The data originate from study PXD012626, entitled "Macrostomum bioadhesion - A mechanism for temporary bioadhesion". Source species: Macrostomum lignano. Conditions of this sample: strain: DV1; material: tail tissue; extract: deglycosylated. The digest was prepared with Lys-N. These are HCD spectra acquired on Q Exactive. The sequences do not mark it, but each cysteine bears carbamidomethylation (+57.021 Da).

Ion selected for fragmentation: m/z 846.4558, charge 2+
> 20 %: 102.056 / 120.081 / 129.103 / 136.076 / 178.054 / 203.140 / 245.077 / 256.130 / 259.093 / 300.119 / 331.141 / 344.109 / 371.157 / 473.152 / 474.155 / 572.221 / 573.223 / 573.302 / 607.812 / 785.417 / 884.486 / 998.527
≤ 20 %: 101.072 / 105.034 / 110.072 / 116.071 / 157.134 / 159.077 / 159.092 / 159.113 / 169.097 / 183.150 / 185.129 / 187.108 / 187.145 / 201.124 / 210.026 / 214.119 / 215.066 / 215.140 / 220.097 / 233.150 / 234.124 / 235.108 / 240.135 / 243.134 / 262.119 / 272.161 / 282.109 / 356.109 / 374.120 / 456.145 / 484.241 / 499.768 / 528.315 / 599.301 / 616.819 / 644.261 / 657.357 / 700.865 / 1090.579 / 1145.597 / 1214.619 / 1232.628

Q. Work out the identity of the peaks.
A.
120.081: imm F
203.140: y2
884.486: b8
998.527: b9
573.302: b10++
785.417: b7
607.812: b11-H2O++
102.056: imm E
499.768: b9++
1214.619: b11-H2O
185.129: y2-H2O
169.097: b2-NH3
1145.597: b10
657.357: b6
616.819: b11++
528.315: b5
272.161: internal-SAL
101.072: imm Q
1232.628: b11
700.865: b13-H2O++

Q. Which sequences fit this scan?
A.
  KGQTLEQVNFSVSALA [very high]

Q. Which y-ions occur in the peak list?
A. y2.

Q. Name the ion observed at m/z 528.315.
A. m/z 528.315 corresponds to b5, i.e. the first 5 residues (KGQTL), charge 1+.

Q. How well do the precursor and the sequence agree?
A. From the calculated m/z, 846.4518, an error of +4.8 ppm follows.